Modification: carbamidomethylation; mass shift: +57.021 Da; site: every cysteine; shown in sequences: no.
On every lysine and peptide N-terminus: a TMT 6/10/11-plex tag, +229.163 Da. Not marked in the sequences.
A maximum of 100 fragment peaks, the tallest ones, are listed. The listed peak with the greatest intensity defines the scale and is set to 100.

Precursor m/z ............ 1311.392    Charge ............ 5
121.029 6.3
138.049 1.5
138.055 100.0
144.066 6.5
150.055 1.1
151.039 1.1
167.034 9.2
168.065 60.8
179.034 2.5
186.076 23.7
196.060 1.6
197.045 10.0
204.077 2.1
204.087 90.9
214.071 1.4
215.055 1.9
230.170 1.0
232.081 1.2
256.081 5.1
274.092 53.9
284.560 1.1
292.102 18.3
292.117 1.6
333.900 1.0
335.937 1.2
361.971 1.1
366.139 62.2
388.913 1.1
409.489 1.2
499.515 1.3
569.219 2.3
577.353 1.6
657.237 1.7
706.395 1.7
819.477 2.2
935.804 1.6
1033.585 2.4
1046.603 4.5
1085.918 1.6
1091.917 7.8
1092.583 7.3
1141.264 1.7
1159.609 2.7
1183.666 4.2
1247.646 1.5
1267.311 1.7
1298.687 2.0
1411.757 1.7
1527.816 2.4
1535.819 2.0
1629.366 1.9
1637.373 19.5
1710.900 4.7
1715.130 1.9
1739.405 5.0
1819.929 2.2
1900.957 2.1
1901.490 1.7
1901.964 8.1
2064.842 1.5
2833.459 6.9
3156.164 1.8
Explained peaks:
- oxonium HexNAc fragment, 138.055
- oxonium HexNAc, 204.087
- oxonium HexHexNAc, 366.139
- oxonium HexNAc-2H2O, 168.065
- oxonium HexNAc-H2O, 186.076
- Y1++, 1637.373
- Y1+++, 1091.917
- oxonium HexNAc fragment, 144.066
- y7, 1046.603
- y8, 1183.666
- Y2+++, 1159.609
- y5, 819.477
- Y3++, 1819.929
- Y4++, 1900.957
- Y0++, 1535.819
- y9, 1298.687
- y4, 706.395
- y10, 1411.757
- y3, 577.353
- b9, 1247.646
- cleaved tag, 230.170
Peptide: AFENVTDLQWLILDHNLLENSK with an N-glycan of about 3480 Da, composition not settled, taking the precursor as the M+2 isotope peak
Est. probability: 90%
Other contenders: none close
Precursor neutral mass: 6551.924 Da

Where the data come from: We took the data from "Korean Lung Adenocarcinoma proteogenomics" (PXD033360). The sample was sourced from Homo sapiens. The sample: material: lung tissue; clinical group: never-smoker lung adenocarcinoma without EGFR or ALK alteration; extract: tryptic peptides, high-pH reversed-phase fraction, global proteome; fraction: 12. Proteins were subjected to digestion with trypsin. Mass spectrometer: Q Exactive. Fragmentation method: HCD.